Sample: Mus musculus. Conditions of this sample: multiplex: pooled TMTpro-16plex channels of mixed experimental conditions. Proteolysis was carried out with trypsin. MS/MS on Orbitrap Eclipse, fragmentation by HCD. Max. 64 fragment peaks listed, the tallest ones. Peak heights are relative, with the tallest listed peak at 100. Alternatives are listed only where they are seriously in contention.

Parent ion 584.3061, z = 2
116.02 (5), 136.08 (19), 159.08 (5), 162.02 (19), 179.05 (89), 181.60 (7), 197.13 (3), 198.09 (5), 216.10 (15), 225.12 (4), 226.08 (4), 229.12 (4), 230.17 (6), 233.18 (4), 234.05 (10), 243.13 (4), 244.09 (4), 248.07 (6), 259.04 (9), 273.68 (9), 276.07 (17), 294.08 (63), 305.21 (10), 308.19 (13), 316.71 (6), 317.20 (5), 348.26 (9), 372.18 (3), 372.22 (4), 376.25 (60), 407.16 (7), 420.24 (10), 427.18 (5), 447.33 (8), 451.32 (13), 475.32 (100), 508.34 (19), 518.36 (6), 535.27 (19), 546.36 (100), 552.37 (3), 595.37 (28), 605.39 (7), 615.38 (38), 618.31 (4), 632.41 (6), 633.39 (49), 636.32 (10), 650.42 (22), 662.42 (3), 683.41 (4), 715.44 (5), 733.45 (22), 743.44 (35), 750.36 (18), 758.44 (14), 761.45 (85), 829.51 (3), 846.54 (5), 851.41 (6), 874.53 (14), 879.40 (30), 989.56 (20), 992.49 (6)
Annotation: 546.36 (b(3)), 475.32 (b(2)), 179.05 (y(1)), 761.45 (b(5)), 294.08 (y(2)), 376.25 (b(1)), 633.39 (b(4)), 615.38 (b(4)-H2O), 743.44 (b(5)-H2O), 733.45 (a(5)), 989.56 (b(7)), 276.07 (y(2)-H2O), 216.10 (internal SQ), 874.53 (b(6)), 305.21 (whole tag), 348.26 (a(1)), 447.33 (a(2)), 407.16 (y(3)), 605.39 (a(4)), 518.36 (a(3)), 159.08 (internal AS), 846.54 (a(6)), 198.09 (internal SQ-H2O), 229.12 (internal LD)
Assignment: (+304.21)-AVASQLDC(+57.02)
Confidence: 0.99
Chemical formula: C42[13C]7H83N11[15N]2O17S
Cleavages seen: 7 of 7
Protein match: 26S proteasome regulatory subunit 10B (Psmc6, P62334)
Protein's organism: Mus musculus
Precursor neutral mass: 1166.598 Da
Cleavage: one end was not made by the enzyme